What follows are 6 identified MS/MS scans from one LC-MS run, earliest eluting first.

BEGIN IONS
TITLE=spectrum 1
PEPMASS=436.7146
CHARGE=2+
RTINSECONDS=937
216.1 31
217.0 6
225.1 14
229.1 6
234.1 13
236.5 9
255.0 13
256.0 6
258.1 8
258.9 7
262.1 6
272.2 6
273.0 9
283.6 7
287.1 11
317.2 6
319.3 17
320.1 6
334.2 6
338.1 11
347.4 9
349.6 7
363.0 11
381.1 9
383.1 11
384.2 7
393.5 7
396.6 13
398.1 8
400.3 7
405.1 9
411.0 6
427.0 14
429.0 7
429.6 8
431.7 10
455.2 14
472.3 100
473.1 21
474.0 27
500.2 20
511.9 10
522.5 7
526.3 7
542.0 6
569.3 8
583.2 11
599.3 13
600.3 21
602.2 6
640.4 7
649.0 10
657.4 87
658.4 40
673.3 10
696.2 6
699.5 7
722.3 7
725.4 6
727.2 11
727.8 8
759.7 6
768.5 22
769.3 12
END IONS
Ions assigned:
ion	m/z
y4	472.3
y5	600.3
y6	657.4
b2	216.1
b3	273.0
b6	569.3
y2-17	287.1
y4-17	455.2
y6-17	640.4
b3-18	255.0
b4-18	383.1
y4 M+1	473.1
y6 M+1	658.4
Best candidate: NTGQPAER [highly likely]
Molecular formula: C34H57N13O14
Calculated mass: 871.4148 Da
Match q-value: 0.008
Neutral mass: 871.415 Da
Residues whose order the peaks leave open: N1-T2, P5-A6, E7-R8

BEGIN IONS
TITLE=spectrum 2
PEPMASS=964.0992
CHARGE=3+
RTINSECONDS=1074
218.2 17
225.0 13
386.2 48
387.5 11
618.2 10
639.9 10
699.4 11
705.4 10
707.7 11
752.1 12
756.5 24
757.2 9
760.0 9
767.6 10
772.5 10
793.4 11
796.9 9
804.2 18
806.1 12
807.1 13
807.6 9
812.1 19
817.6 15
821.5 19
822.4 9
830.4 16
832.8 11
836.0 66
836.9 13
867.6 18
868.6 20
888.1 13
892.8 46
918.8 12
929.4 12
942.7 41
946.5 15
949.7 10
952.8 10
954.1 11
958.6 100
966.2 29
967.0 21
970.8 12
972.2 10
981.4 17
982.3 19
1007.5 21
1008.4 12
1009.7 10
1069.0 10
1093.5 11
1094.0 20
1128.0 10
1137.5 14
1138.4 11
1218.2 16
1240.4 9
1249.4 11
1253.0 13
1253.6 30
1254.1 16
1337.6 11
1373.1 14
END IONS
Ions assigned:
ion	m/z
y2	218.2
y4	386.2
y9	699.4
y10	756.5
y13	1007.5
y17^2+	707.7
y20^2+	830.4
y24^2+	981.4
y26^2+	1094.0
y27^2+	1137.5
y28^3+	804.2
y29^2+	1249.4
b5	618.2
b6	705.4
b8	929.4
b16^2+	807.6
b18^2+	892.8
b19^2+	942.7
b20^2+	970.8
b26^3+	793.4
b28^2+	1253.0
b17^2+ or b28^3+	836.0
y13 M+1	1008.4
Best candidate: YETSHSHSSTGGTGSHGNVGGHGGGAGAPAAK [highly likely]
Molecular formula: C117H176N42O45
Calculated mass: 2889.2775 Da
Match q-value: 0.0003
Neutral mass: 2889.276 Da
Residues whose order the peaks leave open: Y1-T3, H7-S8, S9-G12, T13-S15, G17-N18, G21-H22, G24-A26, G27-A28, P29-A30, A31-K32

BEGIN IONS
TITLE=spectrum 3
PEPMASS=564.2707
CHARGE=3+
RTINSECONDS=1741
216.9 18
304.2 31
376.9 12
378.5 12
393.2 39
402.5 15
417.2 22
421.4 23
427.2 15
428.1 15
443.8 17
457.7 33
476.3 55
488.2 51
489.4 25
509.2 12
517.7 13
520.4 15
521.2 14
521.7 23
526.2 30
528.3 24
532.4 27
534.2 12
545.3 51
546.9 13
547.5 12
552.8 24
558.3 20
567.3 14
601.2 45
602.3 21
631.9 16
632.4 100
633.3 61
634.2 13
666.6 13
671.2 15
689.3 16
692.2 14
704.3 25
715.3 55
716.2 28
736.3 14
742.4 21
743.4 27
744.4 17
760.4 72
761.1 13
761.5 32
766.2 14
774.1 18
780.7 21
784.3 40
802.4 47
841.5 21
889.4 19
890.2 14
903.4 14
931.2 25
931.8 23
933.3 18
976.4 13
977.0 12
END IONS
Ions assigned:
ion	m/z
y2	304.2
y3	417.2
y4	545.3
y5	632.4
y6	760.4
y7	889.4
y8	976.4
b4	488.2
b5	601.2
b6	715.3
b7	802.4
y4-17	528.3
y6-18	742.4
b7-18	784.3
p-18^3+	558.3
b6 M+1	716.2
Best candidate: TRDDLNSEQSQIER [almost certain]
Molecular formula: C66H111N23O29
Calculated mass: 1689.7918 Da
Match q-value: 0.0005
Neutral mass: 1689.790 Da
Residues whose order the peaks leave open: T1-D4, E13-R14

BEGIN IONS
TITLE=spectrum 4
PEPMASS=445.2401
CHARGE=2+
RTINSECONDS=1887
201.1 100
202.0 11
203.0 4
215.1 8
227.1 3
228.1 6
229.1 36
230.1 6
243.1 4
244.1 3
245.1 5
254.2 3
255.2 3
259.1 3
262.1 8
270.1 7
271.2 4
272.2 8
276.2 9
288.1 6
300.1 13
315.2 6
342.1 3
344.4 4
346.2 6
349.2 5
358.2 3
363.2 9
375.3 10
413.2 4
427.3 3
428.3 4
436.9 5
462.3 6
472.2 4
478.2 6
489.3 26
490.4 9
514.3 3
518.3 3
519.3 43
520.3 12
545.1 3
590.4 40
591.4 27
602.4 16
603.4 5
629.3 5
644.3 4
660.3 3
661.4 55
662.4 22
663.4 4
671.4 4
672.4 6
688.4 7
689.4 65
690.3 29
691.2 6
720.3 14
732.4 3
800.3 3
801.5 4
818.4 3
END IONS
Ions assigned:
ion	m/z
y2	262.1
y3	375.3
y4	489.3
y5	602.4
y6	689.4
y7	818.4
b2	201.1
b3	288.1
y3-17	358.2
y4-17	472.2
y6-18	671.4
y6-17	672.4
b3-18	270.1
y4 M+1	490.4
y5 M+1	603.4
y6 M+1	690.3
Best candidate: AESLNISR [almost certain]
Molecular formula: C36H64N12O14
Calculated mass: 888.4665 Da
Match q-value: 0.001
Neutral mass: 888.466 Da
Residues whose order the peaks leave open: S7-R8

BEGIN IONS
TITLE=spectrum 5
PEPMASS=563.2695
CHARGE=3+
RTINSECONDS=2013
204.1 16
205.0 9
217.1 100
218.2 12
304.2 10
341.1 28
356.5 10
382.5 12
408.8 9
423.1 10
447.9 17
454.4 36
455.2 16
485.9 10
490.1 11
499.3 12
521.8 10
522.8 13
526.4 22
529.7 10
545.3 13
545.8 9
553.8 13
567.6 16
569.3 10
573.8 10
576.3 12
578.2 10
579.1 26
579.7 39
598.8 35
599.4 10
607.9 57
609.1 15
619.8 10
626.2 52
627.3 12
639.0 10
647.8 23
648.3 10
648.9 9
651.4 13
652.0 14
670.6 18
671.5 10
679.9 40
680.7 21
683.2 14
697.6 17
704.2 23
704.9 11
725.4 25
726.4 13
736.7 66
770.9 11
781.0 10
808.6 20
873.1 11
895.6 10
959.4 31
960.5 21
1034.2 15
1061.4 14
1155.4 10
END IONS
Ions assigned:
ion	m/z
y2	204.1
y3	341.1
y4	454.4
y5	569.3
y6	626.2
y7	725.4
y9	959.4
y11^2+	579.7
y12^2+	607.9
y13^2+	651.4
y14^2+	679.9
y15^2+	736.7
b2	217.1
b9^2+	408.8
y12-18^2+	598.8
y6 M+1	627.3
y7 M+1	726.4
y9 M+1	960.5
Best candidate: SEIGSGPTSM(+15.99)VGDIHGK [almost certain]
Molecular formula: C69H114N20O27S
Calculated mass: 1686.7883 Da
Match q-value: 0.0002
Neutral mass: 1686.787 Da
Residues whose order the peaks leave open: S1-E2, P7-T8, G16-K17

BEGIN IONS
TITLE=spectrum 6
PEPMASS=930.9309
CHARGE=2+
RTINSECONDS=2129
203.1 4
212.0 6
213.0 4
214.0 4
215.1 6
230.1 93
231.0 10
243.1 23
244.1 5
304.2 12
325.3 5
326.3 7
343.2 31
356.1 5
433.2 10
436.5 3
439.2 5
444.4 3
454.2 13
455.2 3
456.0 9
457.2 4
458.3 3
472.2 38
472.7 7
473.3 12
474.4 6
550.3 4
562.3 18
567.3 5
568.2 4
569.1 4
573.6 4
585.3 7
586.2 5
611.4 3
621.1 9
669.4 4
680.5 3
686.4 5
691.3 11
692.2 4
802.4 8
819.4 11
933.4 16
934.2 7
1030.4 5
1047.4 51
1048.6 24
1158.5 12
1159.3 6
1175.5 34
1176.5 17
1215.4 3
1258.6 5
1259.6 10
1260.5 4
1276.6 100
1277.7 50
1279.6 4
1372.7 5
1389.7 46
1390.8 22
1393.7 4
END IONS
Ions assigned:
ion	m/z
y2	304.2
y3	433.2
y4	562.3
y5	691.3
y6	819.4
y7	933.4
y8	1047.4
y9	1175.5
y10	1276.6
y11	1389.7
b2	230.1
b3	343.2
b4	472.2
b5	585.3
b6	686.4
y6-17	802.4
y8-17	1030.4
y9-17	1158.5
y10-18	1258.6
y10-17	1259.6
y11-17	1372.7
b2-18	212.0
b3-18	325.3
b3-17	326.3
b4-18	454.2
b5-18	567.3
b6-17	669.4
a4	444.4
y5 M+1	692.2
y7 M+1	934.2
y8 M+1	1048.6
y9-17 M+1	1159.3
y9 M+1	1176.5
y10-17 M+1	1260.5
y10 M+1	1277.7
y11 M+1	1390.8
Best candidate: TQLEITQNNQEEEER [almost certain]
Molecular formula: C74H121N23O33
Calculated mass: 1859.8497 Da
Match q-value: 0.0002
Neutral mass: 1859.847 Da
Residues whose order the peaks leave open: T1-Q2, E14-R15

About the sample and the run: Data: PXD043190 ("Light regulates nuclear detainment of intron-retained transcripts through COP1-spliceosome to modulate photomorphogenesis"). Organism of origin: Arabidopsis thaliana. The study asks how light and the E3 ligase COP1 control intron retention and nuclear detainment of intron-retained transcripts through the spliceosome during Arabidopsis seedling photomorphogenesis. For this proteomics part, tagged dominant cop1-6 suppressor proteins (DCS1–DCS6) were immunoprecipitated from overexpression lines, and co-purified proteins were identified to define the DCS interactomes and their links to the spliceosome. Experimental condition: genotype: DCS6 overexpression (YFP tag); treatment: immunoprecipitation bait DCS6 (YFP tag). The proteins had been digested by trypsin. The fragmentation method was HCD, and the measurements were made on Orbitrap Fusion. The fragment scans are low resolution (about ±0.5 m/z).